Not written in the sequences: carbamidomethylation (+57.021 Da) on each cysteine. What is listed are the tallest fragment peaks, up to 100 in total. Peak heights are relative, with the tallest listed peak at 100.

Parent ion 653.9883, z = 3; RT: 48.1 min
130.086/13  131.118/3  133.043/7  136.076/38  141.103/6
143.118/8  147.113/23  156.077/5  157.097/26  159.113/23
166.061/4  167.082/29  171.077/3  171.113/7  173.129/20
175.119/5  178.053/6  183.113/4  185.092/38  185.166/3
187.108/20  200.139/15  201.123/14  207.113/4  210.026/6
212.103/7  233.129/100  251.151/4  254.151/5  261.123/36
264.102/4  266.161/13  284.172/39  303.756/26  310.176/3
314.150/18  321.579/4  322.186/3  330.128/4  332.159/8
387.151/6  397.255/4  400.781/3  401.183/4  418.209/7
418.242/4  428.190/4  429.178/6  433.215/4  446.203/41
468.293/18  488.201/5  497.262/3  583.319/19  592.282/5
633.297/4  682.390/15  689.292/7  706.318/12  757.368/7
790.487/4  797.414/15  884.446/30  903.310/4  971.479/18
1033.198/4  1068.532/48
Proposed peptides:
  VSPYPSFNPSSDVDALHK (almost certain)
Modified residues: none; Formula: C88H130N22O29; Share of listed intensity explained: 48%; Cleavages seen: 12 of 17; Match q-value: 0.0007; Observed mass: 1958.943 Da; Specificity: one end was not made by the enzyme; Residues the ladder does not order: V1-S2, P3-Y4, P5-N8
Peaks accounted for: 1068.532 is y10; 446.203 is PSFN internal; 284.172 is y2; 136.076 is imm. Y; 884.446 is y8; 159.113 is a2; 147.113 is y1; 187.108 is b2; 583.319 is y5; 468.293 is y4; 971.479 is y9; 314.150 is PSF-H2O internal; 797.414 is y7; 682.390 is y6; 130.086 is y1-NH3; 266.161 is y2-H2O; 706.318 is PYPSFN internal; 332.159 is PSF internal; 757.368 is y14^2; 387.151 is PSSD internal; 330.128 is DVD internal; 397.255 is y3; 322.186 is ALH internal

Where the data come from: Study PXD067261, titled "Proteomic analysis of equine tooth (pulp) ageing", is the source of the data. The biological source of the sample is Equus caballus. Digestion: trypsin. Spectra were acquired on Q Exactive HF.